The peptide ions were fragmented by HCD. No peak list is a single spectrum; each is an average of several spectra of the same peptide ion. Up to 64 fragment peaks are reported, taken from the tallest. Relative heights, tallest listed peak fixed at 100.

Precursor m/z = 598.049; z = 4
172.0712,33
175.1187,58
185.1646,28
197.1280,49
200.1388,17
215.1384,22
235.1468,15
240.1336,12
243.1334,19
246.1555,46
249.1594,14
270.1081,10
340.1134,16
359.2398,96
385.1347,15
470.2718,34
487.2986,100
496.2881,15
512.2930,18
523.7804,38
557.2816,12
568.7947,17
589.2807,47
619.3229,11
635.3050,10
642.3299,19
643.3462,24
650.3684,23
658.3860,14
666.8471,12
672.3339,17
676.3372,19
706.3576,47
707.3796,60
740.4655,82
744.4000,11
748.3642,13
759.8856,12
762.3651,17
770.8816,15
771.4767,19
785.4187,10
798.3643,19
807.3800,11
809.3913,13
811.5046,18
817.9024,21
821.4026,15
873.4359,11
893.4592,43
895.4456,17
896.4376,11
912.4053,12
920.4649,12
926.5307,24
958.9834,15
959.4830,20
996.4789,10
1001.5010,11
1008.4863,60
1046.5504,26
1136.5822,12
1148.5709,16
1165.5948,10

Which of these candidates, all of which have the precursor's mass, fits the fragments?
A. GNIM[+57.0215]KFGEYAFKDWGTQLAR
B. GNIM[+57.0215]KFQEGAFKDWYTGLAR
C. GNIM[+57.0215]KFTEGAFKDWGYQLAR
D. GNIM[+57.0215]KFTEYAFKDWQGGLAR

C fits best. Matches (b and y ions) = 8 for A, 8 for B, 15 for C and 10 for D.

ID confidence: good
Next best: [+57.0215]-GNIMKFTEGAFKDWGYQLAR [speculative]; GNIMK[+57.0215]FTEGAFKDWGYQLAR [speculative]
Annotated peaks (top candidate): y1+ (175.12), y2+ (246.16), y3+ (359.24), y4+ (487.30), y6+ (707.38), y7+ (893.46), y8+ (1008.49), y9+ (1136.58), y9++ (568.79), y10++ (642.33), y12++ (706.36), y13++ (770.88), y14++ (821.40), y16++ (958.98), b2+ (172.07), y4-NH3+ (470.27), y13-NH3++ (762.37), y16++ isotope (959.48)